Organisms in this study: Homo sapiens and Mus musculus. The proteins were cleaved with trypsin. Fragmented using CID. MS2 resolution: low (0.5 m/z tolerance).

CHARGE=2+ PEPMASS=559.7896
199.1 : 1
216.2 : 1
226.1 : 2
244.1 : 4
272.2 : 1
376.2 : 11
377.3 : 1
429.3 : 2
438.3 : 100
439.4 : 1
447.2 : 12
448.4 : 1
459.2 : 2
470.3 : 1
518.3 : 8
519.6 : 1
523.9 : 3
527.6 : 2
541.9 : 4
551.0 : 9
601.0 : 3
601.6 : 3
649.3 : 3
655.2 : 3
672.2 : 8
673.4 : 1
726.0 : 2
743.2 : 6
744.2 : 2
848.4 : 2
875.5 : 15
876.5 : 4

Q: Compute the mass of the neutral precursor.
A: 1117.565 Da; that is (m/z − 1.00728) times 2.

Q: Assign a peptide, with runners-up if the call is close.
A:
#1 NEPEMAAK[TMT6plex] (0.99)

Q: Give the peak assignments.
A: 244.1 = b2, 376.2 = y1, 377.3 = y1 isotope, 438.3 = y6++, 447.2 = y2, 518.3 = y3, 551.0 = parent-H2O++, 601.0 = b5, 649.3 = y4, 655.2 = b6-NH3, 672.2 = b6, 743.2 = b7, 744.2 = b7 isotope, 875.5 = y6, 876.5 = y6 isotope

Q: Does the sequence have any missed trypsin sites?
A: None present.

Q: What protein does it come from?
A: Alpha-2-macroglobulin receptor-associated protein (Lrpap1, P55302, Mus musculus), residues 43 to 50.

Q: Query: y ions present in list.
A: y1, y2, y3, y4 and y6.

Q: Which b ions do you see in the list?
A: b2, b5, b6 and b7.